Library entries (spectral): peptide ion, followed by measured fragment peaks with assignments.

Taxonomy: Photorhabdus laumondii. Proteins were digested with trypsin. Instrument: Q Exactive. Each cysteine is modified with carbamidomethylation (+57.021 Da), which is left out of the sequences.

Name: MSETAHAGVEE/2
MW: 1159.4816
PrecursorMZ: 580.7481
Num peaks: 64
84.045 13 imm E-H2O
84.081 22
99.092 6
100.076 14
102.055 23 imm E
104.053 100 imm M
109.040 5
110.072 79 imm H
129.102 21
130.050 11 y1-H2O+
130.087 24
133.043 7
133.061 5
136.076 16
146.064 19
147.113 26
148.061 37 y1+
191.085 32 a2+
201.069 9 b2-H2O+
209.104 14 internal-AH
209.139 5
219.080 21 b2+
241.082 13
245.092 6
246.182 5
259.093 35 y2-H2O+
273.134 6
277.103 6 y2+
301.130 8
330.112 8 b3-H2O+
366.687 6
372.166 5
409.244 6
443.724 8
466.548 5
478.204 5
481.180 12
495.197 7
509.224 5
510.231 5
526.225 7
537.278 4
573.730 4
595.311 7
597.263 8
641.285 11 y6+
654.285 5
657.267 6 b6+
666.328 9
666.758 16
695.277 5
712.324 6 y7+
753.366 8
785.325 10 b8+
795.364 7 y8-H2O+
813.374 11 y8+
882.397 9
884.393 12 b9+
886.443 9
924.403 5 y9-H2O+
942.416 12 y9+
1011.438 6 y10-H2O+
1013.435 6 b10+
1029.449 28 y10+
Confidence in the match: high, 99%

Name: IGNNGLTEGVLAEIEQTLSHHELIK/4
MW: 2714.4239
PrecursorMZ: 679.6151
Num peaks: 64
201.087 11 internal-AE
215.140 8 internal-LT
243.134 7 internal-EI
249.124 8
260.197 10 y2+
272.172 15
285.157 8 b3+
314.172 16 internal-LAE
373.281 8 y3+
428.712 8
435.709 14
439.194 10 b5-NH3+
442.277 16
471.227 17
502.326 8 y4+
527.771 13
552.280 10 b6-NH3+
563.289 14
576.293 9
594.823 11 y10-NH3++
603.306 11
612.385 8
639.387 11 y5+
645.280 9
647.332 10
652.348 8 b7-H2O+
658.853 10 y11-H2O++
667.858 26 y11++
694.846 13
701.823 11
718.367 9
724.400 40 y12++
727.412 16
737.341 26
751.388 14
771.336 15
773.410 8
776.443 11 y6+
779.915 14 y13-H2O++
788.921 52 y13++
798.450 21
815.432 7 y14-H2O++
815.936 8 y14-H2O++ iso1
824.440 100 y14++
838.407 13 b9-H2O+
839.393 17 b9-NH3+
856.417 36 b9+
860.443 8
863.475 24 y7+
870.412 12
880.983 50 y15++
887.450 13
911.537 15
937.476 14 b10-H2O+
938.463 19 b10-NH3+
941.447 23
955.486 35 b10+
959.027 16 y17++
976.565 14 y8+
982.571 12
1077.607 18 y9+
1125.567 8
1188.626 9
1334.709 12 y11+
Confidence in the match: high, 99%

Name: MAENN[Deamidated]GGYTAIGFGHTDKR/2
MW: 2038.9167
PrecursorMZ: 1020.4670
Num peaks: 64
156.077 21
175.090 12 a2+
175.119 32 y1+
201.087 4 internal-AE
203.085 20 b2+
213.098 22
244.092 5 internal-EN
303.214 94 y2+
326.182 9
332.127 14 b3+
418.241 8 y3+
446.170 7 b4+
519.289 13 y4+
561.197 15 b5+
618.217 4 b6+
656.349 12 y5+
697.327 4
713.368 35 y6+
731.366 6 y14-H2O++
740.370 61 y14++
788.881 4 y15-H2O++
797.885 20 y15++
810.310 4
846.399 6 y16-NH3++
854.906 23 y16++
860.437 16 y7+
892.426 5
892.916 4
900.434 6 y8-NH3+
910.423 6 y17-H2O++
910.921 11 y17-NH3++
917.459 100 y8+
919.439 21
919.930 15
954.945 8 y18++
983.455 9
992.383 4 b10-H2O+
998.460 5
1002.959 10
1003.454 15
1010.391 6 b10+
1011.468 24 prec-H2O++
1011.963 63
1030.544 35 y9+
1058.488 5
1101.579 32 y10+
1123.474 4 b11+
1130.522 7
1177.529 6
1202.629 38 y11+
1218.563 9
1267.578 8
1354.615 11
1365.695 11 y12+
1422.715 15 y13+
1479.734 30 y14+
1594.766 19 y15+
1708.816 6 y16+
1715.771 5
1737.720 15 b17+
1828.852 5
1865.826 4 b18+
1866.798 4
1885.863 5
Confidence in the match: high, 99%

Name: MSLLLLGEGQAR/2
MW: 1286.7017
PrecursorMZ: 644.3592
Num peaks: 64
101.070 2 imm Q
104.052 9 imm M
110.070 2
120.079 4
129.100 2
136.074 2
143.116 2
146.061 2
147.111 2
173.126 6 internal-SL-CO
175.119 11 y1+
187.144 27
188.145 2
191.085 6 a2+
199.180 10 internal-LL-CO
201.069 10 b2-H2O+
201.123 8 internal-SL
215.139 9
219.080 14 b2+
227.176 13 internal-LL
245.133 2
246.157 3 y2+
284.162 5
296.197 6 internal-SLL-H2O
302.173 4
314.150 48 b3-H2O+
314.205 15 internal-SLL
332.164 35 b3+
340.260 6 internal-LLL
352.220 2
358.211 2
374.214 2 y3+
397.242 2
399.241 2
399.295 2
400.227 5
409.281 12
417.253 11 a4+
427.235 8 b4-H2O+
427.290 10 internal-SLLL
431.237 17 y4+
445.248 18 b4+
465.306 2
513.312 4
522.367 3
530.339 6 a5+
540.311 4
558.334 6 b5+
560.278 11 y5+
600.275 4 y6-NH3+
617.301 100 y6+
627.319 2
656.388 18
713.371 3
730.385 82 y7+
771.408 6
843.469 65 y8+
872.460 7
956.553 24 y9+
985.545 3
1069.637 5 y10+
1072.580 12
1156.666 5 y11+
1157.684 2 y11+ iso1
Confidence in the match: high, 99%